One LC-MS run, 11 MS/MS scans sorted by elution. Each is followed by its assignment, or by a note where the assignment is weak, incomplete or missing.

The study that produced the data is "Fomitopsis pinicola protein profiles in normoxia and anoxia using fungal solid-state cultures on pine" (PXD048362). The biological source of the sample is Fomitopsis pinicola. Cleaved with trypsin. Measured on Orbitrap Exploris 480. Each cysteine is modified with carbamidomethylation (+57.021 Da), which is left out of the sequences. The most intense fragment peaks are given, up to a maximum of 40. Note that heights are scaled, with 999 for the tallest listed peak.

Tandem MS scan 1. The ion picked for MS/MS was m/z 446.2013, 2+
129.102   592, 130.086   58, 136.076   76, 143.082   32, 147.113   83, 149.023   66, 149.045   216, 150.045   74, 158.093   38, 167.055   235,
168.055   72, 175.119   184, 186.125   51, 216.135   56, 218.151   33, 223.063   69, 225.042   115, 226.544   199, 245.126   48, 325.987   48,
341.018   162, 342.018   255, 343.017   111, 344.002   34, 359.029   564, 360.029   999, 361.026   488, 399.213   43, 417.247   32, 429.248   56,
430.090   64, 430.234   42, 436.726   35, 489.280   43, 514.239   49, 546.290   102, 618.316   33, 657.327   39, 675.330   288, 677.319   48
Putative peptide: [Acetyl]-TAYDHSR
Match probability: 55%
Competing matches: anything else - 45%
Neutral mass: 890.388 Da
Marked peaks:
* 175.119 = y1+
* 399.213 = y3+
* 514.239 = y4+
* 158.093 = y1-NH3+
* 245.126 = y2-NH3+
* 136.076 = immonium Y

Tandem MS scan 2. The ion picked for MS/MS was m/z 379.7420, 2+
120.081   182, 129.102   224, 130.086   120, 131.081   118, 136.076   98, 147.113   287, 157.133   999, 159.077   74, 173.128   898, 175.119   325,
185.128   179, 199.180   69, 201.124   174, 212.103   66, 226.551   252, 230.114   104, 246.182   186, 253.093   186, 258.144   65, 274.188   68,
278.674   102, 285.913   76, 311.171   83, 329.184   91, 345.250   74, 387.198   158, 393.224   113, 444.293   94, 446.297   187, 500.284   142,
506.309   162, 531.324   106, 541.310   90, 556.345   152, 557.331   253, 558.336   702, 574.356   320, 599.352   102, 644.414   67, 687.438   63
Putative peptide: ALQTVVK
Match probability: 98%
Molecular formula: C34H63N9O10; Theoretical neutral mass: 757.4698 Da; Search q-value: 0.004; Neutral mass: 757.469 Da; Order not fixed by the main ion series: none
Marked peaks:
* 147.113 = y1+
* 246.182 = y2+
* 345.250 = y3+
* 446.297 = y4+
* 574.356 = y5+
* 687.438 = y6+
* 185.128 = b2+
* 129.102 = y1-H2O+
* 130.086 = y1-NH3+
* 556.345 = y5-H2O+
* 557.331 = y5-NH3+
* 278.674 = y5-H2O++
* 157.133 = a2+
* 311.171 = internal QTV-H2O
* 329.184 = internal QTV

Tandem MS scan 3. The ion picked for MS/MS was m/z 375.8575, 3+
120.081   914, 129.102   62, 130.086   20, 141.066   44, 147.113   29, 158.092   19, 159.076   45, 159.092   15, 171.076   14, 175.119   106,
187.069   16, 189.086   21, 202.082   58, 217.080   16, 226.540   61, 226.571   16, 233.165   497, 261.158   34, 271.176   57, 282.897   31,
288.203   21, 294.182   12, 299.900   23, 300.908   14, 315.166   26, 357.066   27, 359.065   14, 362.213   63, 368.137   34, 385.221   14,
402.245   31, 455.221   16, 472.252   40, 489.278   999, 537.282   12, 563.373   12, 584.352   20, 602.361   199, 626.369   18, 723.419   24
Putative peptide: no reliable match
Neutral mass: 1124.551 Da

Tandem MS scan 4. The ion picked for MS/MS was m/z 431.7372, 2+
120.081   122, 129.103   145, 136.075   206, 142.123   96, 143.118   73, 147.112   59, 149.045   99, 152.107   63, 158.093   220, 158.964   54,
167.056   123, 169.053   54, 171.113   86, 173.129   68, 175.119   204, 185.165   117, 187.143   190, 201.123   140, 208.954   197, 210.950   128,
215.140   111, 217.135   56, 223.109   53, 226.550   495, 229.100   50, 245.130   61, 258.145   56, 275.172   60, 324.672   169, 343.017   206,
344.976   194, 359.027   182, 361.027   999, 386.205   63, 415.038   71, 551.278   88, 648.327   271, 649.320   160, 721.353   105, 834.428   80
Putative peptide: LTPFEQK
Match probability: 45%
Competing matches: anything else - 55%
Neutral mass: 861.460 Da
Marked peaks:
* 147.112 = y1+
* 275.172 = y2+
* 551.278 = y4+
* 648.327 = y5+
* 324.672 = y5++
* 215.140 = b2+
* 129.103 = y1-H2O+
* 258.145 = y2-NH3+
* 386.205 = y3-H2O+
* 187.143 = a2+
* 120.081 = immonium F

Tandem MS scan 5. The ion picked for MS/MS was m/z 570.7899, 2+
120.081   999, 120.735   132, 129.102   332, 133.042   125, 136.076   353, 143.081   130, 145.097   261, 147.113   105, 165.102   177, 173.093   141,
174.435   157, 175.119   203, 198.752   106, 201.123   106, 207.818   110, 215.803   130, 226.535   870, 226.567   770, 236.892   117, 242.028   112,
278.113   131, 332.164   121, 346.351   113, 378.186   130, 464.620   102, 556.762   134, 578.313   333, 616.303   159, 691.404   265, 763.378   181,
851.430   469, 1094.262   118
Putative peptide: AAFCLSSSVAK
Match probability: 95%
Molecular formula: C49H81N13O16S; Theoretical neutral mass: 1139.5645 Da; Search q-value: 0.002; Neutral mass: 1139.565 Da; Order not fixed by the main ion series: S6-A10
Marked peaks:
* 147.113 = y1+
* 578.313 = y6+
* 691.404 = y7+
* 851.430 = y8+
* 143.081 = b2+
* 129.102 = y1-H2O+
* 201.123 = y2-NH3+
* 120.081 = immonium F
* 133.042 = immonium C(cam)

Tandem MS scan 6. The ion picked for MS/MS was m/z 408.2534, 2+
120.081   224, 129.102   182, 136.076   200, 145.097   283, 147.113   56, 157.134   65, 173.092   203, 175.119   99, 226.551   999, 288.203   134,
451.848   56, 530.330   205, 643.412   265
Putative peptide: TALLEIR
Match probability: 85%
Competing matches: anything else - 15%
Molecular formula: C36H66N10O11; Theoretical neutral mass: 814.4913 Da; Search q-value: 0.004; Neutral mass: 814.492 Da; Order not fixed by the main ion series: T1-A2, L4-E5
Marked peaks:
* 175.119 = y1+
* 288.203 = y2+
* 530.330 = y4+
* 643.412 = y5+
* 173.092 = b2+
* 145.097 = a2+

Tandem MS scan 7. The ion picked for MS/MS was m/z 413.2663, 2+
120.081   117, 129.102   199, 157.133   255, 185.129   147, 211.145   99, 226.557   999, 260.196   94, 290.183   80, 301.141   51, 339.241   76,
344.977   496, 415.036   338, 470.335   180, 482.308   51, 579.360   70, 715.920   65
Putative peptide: no peptide assigned
Neutral mass: 824.518 Da

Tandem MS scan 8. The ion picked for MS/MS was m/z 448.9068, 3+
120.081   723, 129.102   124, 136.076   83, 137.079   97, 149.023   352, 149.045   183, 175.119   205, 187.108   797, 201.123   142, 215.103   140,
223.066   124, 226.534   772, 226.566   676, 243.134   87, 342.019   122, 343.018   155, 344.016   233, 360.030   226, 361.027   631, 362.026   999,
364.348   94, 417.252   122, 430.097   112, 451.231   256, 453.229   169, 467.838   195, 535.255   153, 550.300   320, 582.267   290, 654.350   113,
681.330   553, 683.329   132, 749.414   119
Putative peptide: SRGYAFIVFER
Match probability: 70%
Competing matches: anything else - 30%
Neutral mass: 1343.699 Da
Marked peaks:
* 175.119 = y1+
* 451.231 = y3+
* 550.300 = y4+
* 535.255 = b5+
* 120.081 = immonium F
* 136.076 = immonium Y

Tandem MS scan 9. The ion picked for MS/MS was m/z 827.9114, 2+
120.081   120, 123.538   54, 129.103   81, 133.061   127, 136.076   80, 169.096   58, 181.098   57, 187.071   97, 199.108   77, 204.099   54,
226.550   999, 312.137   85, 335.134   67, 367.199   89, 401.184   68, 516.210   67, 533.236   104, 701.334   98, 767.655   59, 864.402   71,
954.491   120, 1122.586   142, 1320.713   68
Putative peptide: unknown
Neutral mass: 1653.808 Da

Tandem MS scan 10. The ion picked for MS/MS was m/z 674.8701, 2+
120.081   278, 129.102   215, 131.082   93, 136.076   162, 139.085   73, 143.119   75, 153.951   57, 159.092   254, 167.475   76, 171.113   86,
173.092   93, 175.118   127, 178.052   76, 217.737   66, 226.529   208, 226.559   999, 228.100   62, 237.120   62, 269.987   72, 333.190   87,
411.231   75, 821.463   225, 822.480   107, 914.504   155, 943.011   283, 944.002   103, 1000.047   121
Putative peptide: unassigned
Neutral mass: 1347.726 Da

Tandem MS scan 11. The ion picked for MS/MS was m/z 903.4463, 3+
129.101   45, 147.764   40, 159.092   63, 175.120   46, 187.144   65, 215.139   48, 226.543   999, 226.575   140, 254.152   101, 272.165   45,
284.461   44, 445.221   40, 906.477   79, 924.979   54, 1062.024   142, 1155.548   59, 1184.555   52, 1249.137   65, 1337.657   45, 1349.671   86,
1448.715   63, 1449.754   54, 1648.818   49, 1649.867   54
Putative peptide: ITGAGWGGCTVSLVAEDKVDEFIQR
Match probability: 90%
Molecular formula: C118H186N32O39S; Theoretical neutral mass: 2707.3276 Da; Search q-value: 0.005; Neutral mass: 2707.317 Da; Order not fixed by the main ion series: I1-T2, A4-W6, G7-C9, T10-L13, A15-K18, V19-Q24
Marked peaks:
* 175.120 = y1+
* 906.477 = y7+
* 1349.671 = y11+
* 1448.715 = y12+
* 924.979 = y16++
* 1062.024 = y19++
* 215.139 = b2+
* 272.165 = b3+
* 445.221 = y7-NH3++
* 254.152 = b3-H2O+
* 187.144 = a2+
* 159.092 = immonium W